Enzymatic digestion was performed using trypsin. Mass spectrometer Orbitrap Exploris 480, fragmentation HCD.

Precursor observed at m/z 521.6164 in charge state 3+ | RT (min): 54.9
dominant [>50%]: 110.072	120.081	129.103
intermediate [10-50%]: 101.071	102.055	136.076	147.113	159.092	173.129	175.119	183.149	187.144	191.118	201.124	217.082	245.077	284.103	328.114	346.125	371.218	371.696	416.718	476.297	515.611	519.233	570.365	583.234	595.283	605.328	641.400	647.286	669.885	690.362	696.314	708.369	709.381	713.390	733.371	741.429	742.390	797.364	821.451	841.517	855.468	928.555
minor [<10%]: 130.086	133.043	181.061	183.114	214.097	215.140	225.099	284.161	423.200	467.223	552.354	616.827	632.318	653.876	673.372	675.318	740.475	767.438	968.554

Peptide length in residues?
13 residues.

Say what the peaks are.
y1: 175.119
y5: 605.328
y6: 742.390
y6²⁺: 371.696
y7: 855.468
y8: 968.554
y11²⁺: 669.885
y12²⁺: 713.390
b2: 225.099
b4: 467.223
b5: 595.283
b6: 708.369
b7: 821.451
b6-H2O: 690.362
precursor-H2O³⁺: 515.611
immonium Q: 101.071
immonium E: 102.055
immonium H: 110.072

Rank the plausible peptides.
HSELQLLHESLTR
Estimated confidence: very high
Could also be: -

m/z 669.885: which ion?
The ion at m/z 669.885 is y11²⁺, corresponding to the last 11 residues (ELQLLHESLTR), charge 2+.

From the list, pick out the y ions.
y1, y5, y6, y7, y8, y11 and y12.

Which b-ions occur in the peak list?
b2, b4, b5, b6 and b7.